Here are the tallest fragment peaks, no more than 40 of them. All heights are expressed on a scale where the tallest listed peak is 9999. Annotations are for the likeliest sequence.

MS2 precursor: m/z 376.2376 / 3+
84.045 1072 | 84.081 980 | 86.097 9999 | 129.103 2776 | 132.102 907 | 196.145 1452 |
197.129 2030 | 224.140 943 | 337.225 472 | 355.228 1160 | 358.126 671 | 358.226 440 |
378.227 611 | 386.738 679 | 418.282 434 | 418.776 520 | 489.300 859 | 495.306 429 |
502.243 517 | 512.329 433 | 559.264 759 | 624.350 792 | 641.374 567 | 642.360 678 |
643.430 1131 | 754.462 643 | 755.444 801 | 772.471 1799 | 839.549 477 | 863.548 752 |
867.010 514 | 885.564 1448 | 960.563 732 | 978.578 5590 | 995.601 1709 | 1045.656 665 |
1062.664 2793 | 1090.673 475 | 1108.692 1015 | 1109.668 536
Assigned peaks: y1 +L = 132.102; y5 = 643.430; y6 +E = 772.471; y6(2+) = 386.738; y7 +I = 885.564; b8 = 995.601; y6-18 = 754.462; y6-17 = 755.444; y6-17(2+) = 378.227; b2-18 = 224.140; b3-18 = 337.225; b7-18 = 863.548; b8-17 = 978.578; b8-18(2+) = 489.300; int KRLN = 512.329; Imm-E-18 = 84.045; Imm-K-17 = 84.081; Imm-L/I = 86.097
Assignment: QLIEKRLNL, 99%
Mods: none
Theoretical neutral mass: 1125.6870 Da
Error: +3.5 ppm
Share of listed intensity explained: 60%
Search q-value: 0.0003
Source protein: Exportin-1 (XPO1, O14980)
Species: Homo sapiens
Observed mass: 1125.691 Da
Stretches of unproven order: Q1-L2, K5-N8

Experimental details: Sample origin: Homo sapiens. Experimental condition: extract: MHC class I immunoprecipitated peptides. The analysis was done without digesting the sample with a protease. Spectra from orbitrap.